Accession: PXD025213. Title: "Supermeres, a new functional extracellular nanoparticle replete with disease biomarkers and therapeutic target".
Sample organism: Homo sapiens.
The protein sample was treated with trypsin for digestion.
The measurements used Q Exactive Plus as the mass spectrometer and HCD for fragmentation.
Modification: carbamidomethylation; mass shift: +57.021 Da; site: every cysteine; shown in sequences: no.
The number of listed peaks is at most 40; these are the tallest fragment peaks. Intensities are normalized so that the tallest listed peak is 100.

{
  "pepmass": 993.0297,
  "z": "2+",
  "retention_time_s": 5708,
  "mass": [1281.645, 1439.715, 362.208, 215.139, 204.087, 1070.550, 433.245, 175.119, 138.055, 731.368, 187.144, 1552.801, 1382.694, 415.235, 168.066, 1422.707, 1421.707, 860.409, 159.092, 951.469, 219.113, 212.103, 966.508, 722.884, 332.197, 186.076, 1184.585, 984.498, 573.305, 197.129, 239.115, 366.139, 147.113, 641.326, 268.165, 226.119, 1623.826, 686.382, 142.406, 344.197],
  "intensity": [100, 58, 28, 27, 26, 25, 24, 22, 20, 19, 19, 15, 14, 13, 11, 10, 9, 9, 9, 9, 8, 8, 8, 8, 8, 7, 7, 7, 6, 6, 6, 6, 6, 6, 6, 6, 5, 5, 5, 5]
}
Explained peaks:
175.119 y1+
187.144 a2+
197.129 b2-H2O+
212.103 int PN
215.139 b2+
219.113 int FA
332.197 int LFA
344.197 b3-H2O+
362.208 b3+
415.235 b4-H2O+
433.245 b4+
641.326 y11++
686.382 b7-H2O+
731.368 y6+
860.409 y7+
1070.550 y9+
1184.585 y10+
1281.645 y11+
1382.694 y12+
1421.707 y13-H2O+
1422.707 y13-H2O+ M+1
1439.715 y13+
1552.801 y14+
1623.826 y15+
ID: TLFALGTPNPLEGEELQR [firm, 99%]
Mods: none; Elemental formula: C88H141N23O29; Mass error: +9.2 ppm; Cleavages seen: 11 of 17; Source protein: Lactosylceramide 1,3-N-acetyl-beta-D-glucosaminyltransferase (B3GNT5, Q9BYG0); Location: 127-144; Taxon: Homo sapiens; Precursor neutral mass: 1984.045 Da; Residues whose order the peaks leave open: T1-L2, P10-L11, G13-Q17